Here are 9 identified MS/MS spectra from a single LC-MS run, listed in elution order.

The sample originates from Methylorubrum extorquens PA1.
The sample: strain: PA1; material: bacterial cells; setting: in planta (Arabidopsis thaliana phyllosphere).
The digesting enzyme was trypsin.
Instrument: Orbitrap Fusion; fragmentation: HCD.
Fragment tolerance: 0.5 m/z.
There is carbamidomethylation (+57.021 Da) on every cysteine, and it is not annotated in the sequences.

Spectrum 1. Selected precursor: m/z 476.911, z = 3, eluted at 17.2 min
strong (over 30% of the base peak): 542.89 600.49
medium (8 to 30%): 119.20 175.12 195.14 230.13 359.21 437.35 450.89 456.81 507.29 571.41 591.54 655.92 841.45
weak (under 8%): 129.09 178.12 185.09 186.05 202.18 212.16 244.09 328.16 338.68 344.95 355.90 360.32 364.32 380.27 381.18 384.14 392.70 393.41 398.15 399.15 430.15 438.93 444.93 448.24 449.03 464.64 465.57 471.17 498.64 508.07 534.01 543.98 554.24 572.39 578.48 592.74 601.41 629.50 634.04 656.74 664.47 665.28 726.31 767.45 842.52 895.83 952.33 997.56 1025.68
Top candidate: TQDATQGRPDIAR 0.99
Intensity explained: 64% | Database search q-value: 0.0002 | Protein match: Guanylate kinase (gmk, A0A1S1P5K1) | Taxon: Methylorubrum extorquens
Identified fragments: y11 2+ (600.49), y10 2+ (542.89), y3 (359.21), y12-H2O 3+ (437.35), y8 2+ (456.81), b2 (230.13), y9 2+ (507.29), y11-H2O 2+ (591.54), y5 (571.41), b8-NH3 (841.45), y1 (175.12), y12 2+ (664.47), y7 2+ (392.70), y7-NH3 (767.45), b8-NH3 M+1 (842.52), b2-H2O (212.16), prec-H2O 3+ (471.17), b3 (344.95), b3-NH3 (328.16), y9 3+ (338.68), y3 M+1 (360.32), y5 M+1 (572.39)

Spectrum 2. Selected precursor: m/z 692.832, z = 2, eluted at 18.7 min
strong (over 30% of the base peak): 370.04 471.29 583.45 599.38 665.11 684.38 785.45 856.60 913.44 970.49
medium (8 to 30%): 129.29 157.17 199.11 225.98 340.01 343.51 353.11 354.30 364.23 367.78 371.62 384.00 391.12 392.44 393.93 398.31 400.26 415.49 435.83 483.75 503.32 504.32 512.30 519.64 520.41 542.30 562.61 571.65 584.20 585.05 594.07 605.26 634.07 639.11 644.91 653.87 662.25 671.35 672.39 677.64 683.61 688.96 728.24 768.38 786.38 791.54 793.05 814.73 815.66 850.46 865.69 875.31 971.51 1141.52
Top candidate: SGVGNGGAGEGAAGARP 0.99
Intensity explained: 33% | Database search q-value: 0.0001 | Protein match: Putative pH adaptation potassium efflux system component (PhaD) (TK0001_0685, A0A2N9AIU7) | Taxon: Methylorubrum extorquens
Identified fragments: y9 (785.45), y7 (599.38), y12 (970.49), y10 (856.60), y11 (913.44), y5 (471.29), y4 (400.26), b7-NH3 (512.30), y6 (542.30), y14 (1141.52), y12 M+1 (971.51), b10-H2O or y9-NH3 (768.38)

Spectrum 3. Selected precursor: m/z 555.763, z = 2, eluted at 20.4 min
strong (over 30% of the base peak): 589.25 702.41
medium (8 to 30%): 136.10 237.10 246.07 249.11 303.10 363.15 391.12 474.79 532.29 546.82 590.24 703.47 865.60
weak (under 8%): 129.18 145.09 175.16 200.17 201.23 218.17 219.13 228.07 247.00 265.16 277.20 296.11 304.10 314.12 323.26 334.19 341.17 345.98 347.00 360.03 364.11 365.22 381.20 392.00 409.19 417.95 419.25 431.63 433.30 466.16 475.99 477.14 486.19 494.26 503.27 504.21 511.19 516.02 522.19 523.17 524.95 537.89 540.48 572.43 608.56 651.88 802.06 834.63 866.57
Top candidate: SGTYLGNDGAR 0.99
Intensity explained: 66% | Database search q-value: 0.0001
Identified fragments: y6 (589.25), y7 (702.41), y3 (303.10), imm(Y) (136.10), y8 or b9 (865.60), y6 M+1 (590.24), y7 M+1 (703.47), b3 or y2 (246.07), b4-H2O (391.12), y9-H2O 2+ (474.79), prec-H2O 2+ (546.82), y5 (532.29), a5 (494.26), b4 (409.19), a4 (381.20), b5 (522.19), a3 (218.17), y1 (175.16), b2 (145.09), b5 M+1 (523.17), b4-H2O M+1 (392.00)

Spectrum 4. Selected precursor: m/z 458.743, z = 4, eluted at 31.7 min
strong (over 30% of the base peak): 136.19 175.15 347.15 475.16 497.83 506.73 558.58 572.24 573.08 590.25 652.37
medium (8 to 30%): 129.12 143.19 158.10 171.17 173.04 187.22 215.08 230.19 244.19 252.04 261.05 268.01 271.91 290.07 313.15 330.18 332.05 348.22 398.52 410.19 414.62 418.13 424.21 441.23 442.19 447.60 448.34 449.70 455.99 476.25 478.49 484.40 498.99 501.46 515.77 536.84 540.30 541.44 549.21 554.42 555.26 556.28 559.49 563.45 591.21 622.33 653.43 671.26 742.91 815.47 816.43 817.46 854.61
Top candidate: VRIDKESTTIVDGAGDR 0.99
Intensity explained: 36% | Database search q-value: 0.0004 | Protein match: Chaperonin GroEL (groL, A0AAX3WAC8) | Taxon: Methylorubrum extorquens
Identified fragments: y3 (347.15), y5 (475.16), y6 (590.25), y1 (175.15), b9-H2O 2+ (506.73), b10 2+ (572.24), b4 (484.40), y4 (418.13), b9 2+ (515.77), y6 M+1 (591.21), y5 M+1 (476.25), y2 (290.07), y3-NH3 (330.18), y1-NH3 (158.10)

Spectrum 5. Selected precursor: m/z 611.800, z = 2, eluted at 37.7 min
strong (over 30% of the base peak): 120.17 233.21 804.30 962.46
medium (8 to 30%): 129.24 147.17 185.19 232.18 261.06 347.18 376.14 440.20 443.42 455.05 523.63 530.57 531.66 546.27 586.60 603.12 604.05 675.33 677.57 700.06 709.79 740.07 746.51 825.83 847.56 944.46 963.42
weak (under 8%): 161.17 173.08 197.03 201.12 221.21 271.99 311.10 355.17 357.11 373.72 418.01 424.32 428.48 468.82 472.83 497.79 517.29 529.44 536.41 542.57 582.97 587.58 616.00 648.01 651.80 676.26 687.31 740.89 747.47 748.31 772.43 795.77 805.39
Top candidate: LFDTAEQAAEK 0.99
Intensity explained: 53% | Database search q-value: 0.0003 | Protein match: Chaperone protein ClpB (clpB, B7L2I0) | Taxon: Methylorubrum extorquens
Identified fragments: a2 (233.21), y9 (962.46), imm(F) (120.17), y7 (746.51), y6 (675.33), y1-H2O (129.24), y8 (847.56), b2 (261.06), y5 (546.27), prec-H2O 2+ (603.12), y3 (347.18), b3 (376.14), y9 M+1 (963.42), b6 (677.57), y1 (147.17), y9-H2O (944.46), y7 M+1 (747.47), y6 M+1 (676.26), y7 2+ (373.72), y8 2+ (424.32)

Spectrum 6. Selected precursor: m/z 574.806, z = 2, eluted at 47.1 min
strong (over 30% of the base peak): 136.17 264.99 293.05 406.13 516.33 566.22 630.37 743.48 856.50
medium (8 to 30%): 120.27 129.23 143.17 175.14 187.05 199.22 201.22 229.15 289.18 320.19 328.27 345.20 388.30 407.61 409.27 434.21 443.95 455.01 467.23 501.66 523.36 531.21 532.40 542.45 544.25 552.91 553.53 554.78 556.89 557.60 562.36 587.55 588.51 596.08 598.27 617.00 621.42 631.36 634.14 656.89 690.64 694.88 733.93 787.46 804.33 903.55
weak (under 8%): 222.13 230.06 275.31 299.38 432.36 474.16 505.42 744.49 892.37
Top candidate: YELLNGAVNR 0.99
Intensity explained: 46% | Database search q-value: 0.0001
Identified fragments: y6 (630.37), b2 (293.05), prec-H2O 2+ (566.22), a2 (264.99), y5 (516.33), y8 (856.50), y7 (743.48), b3 (406.13), y1 (175.14), y6 M+1 (631.36), y2 (289.18), y3 (388.30), b2-H2O (275.31)

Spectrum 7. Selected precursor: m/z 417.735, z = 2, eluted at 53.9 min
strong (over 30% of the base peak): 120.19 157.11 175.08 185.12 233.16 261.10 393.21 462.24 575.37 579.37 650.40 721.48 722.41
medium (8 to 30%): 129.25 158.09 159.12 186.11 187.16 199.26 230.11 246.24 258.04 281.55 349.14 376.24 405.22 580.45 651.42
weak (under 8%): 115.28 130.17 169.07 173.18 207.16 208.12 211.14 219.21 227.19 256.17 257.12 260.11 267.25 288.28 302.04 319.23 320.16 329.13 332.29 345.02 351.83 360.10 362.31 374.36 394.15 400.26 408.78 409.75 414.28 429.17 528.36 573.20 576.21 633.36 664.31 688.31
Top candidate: LAAWFAR 0.99
Intensity explained: 52% | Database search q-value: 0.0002 | Protein match: Putative glutathione S-transferase (TK0001_2255, A0A2N9ANB3) | Taxon: Methylorubrum extorquens
Identified fragments: y5 (650.40), a2 or y1-H2O (157.11), b2 (185.12), imm(F) (120.19), y6 (721.48), y3 (393.21), y4 (579.37), y1 (175.08), y5 M+1 (651.42), imm(W) (159.12), y2 (246.24), y4 M+1 (580.45), y3-NH3 (376.24), y3 M+1 (394.15), b3 (256.17), y5-NH3 (633.36)

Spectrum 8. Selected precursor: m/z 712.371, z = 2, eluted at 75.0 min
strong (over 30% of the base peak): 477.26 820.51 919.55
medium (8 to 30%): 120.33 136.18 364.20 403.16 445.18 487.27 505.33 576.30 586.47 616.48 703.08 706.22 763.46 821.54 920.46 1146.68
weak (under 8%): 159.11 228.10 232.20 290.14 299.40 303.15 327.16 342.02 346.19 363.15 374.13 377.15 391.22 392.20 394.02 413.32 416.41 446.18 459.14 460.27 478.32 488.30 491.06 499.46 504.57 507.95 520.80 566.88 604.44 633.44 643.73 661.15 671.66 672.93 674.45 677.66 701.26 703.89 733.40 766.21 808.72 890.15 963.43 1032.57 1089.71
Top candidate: GGYGGLVGFELAAGR 0.99
Intensity explained: 58% | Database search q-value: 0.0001
Identified fragments: y8 (820.51), y9 (919.55), a6 (477.26), y8 M+1 (821.54), b6-H2O or y5 (487.27), imm(Y) (136.18), y9 M+1 (920.46), b6 (505.33), b7-H2O (586.47), y7 (763.46), a7 (576.30), y6 (616.48), a5 (364.20), y12 (1146.68), y2 (232.20), y3 (303.15), y11 (1089.71), b5 (392.20), b7 (604.44)

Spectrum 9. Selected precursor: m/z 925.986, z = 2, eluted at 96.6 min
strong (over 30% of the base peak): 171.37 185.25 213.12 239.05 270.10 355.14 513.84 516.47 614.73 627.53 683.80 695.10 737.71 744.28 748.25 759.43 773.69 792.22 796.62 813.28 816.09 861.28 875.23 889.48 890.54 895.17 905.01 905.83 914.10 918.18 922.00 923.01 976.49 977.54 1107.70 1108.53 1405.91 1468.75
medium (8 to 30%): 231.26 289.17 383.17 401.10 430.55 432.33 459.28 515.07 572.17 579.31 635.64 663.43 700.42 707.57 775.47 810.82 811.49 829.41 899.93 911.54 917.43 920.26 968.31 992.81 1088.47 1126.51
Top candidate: VIGIFTLMSNQMNLNR 0.99
Intensity explained: 30% | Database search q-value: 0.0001
Identified fragments: y8 (976.49), b3 (270.10), y9 (1107.70), b2 (213.12), y8 M+1 (977.54), b7 (744.28), y9 M+1 (1108.53), a2 (185.25), y12 (1468.75), y4 (516.47), y7 (889.48), b4 (383.17), y6 (775.47), y2 (289.17)